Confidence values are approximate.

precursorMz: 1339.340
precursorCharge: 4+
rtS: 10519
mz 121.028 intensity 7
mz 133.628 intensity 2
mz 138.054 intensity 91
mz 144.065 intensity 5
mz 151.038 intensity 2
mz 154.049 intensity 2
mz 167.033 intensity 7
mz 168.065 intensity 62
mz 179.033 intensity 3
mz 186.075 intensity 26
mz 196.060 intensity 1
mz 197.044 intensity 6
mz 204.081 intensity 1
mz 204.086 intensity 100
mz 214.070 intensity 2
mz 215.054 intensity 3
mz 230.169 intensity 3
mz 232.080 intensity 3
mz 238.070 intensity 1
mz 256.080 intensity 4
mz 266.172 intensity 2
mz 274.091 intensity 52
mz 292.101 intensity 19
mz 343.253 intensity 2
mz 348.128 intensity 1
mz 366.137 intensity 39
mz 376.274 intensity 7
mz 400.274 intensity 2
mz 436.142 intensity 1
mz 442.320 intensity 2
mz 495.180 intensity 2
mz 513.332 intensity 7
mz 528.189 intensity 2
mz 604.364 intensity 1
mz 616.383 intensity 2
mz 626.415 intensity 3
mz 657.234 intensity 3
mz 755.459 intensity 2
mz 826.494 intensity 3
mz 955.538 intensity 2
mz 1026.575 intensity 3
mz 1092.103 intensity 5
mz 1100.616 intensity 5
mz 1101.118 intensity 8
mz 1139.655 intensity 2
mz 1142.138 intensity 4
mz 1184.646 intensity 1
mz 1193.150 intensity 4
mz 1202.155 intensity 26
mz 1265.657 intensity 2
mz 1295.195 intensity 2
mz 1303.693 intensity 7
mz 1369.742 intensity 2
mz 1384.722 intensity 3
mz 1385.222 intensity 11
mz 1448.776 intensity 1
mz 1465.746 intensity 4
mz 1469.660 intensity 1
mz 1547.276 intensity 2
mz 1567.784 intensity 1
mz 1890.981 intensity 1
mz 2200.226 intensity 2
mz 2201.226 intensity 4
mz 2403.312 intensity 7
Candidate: [TMT6plex]-GLGFN[Glycan:HexNAc5Hex6NeuAc4]LTELAEAEIHK[TMT6plex] with an M+2 precursor (90%)
PTMs: a TMT 6/10/11-plex tag on the N-terminus, an N-glycan of composition HexNAc5Hex6NeuAc4 on N5 and a TMT 6/10/11-plex tag on K16
Backbone bonds with an ion: 11 of 15
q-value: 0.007
From protein: Alpha-1-antiproteinase (SERPINA1, P34955)
Position in protein: 101-116
Protein's organism: Bos taurus
Interpreted peaks:
oxonium HexNAc fragment	138.054
oxonium HexNAc fragment	144.065
oxonium HexNAc-2H2O	168.065
oxonium HexNAc-H2O	186.075
oxonium HexNAc	204.086
tag ion	230.169
oxonium NeuAc-H2O	274.091
oxonium NeuAc	292.101
oxonium HexHexNAc	366.137
y1	376.274
b2	400.274
y2	513.332
oxonium Hex2HexNAc	528.189
b4	604.364
y3	626.415
oxonium HexHexNAcNeuAc	657.234
y4	755.459
y5	826.494
y6	955.538
y7	1026.575
Y0(2+)	1100.616
Y0(2+) 13C	1101.118
y8	1139.655
Y1(2+)	1202.155
Y2(2+)	1303.693
y10	1369.742
Y3(2+)	1384.722
Y3(2+) 13C	1385.222
Y4(2+)	1465.746
Y0	2200.226
Y0 13C	2201.226
Y1	2403.312

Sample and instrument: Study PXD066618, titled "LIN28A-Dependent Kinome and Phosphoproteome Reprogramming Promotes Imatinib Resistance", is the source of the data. The material is from Homo sapiens. Experimental condition: material: cells; medium: IMDM with GlutaMAX and 10% fetal bovine serum; extract: pSer/pThr phosphopeptides (Ti4+-IMAC). The peptides result from digestion with trypsin. Tandem mass spectra were obtained on Q Exactive Plus by means of HCD fragmentation.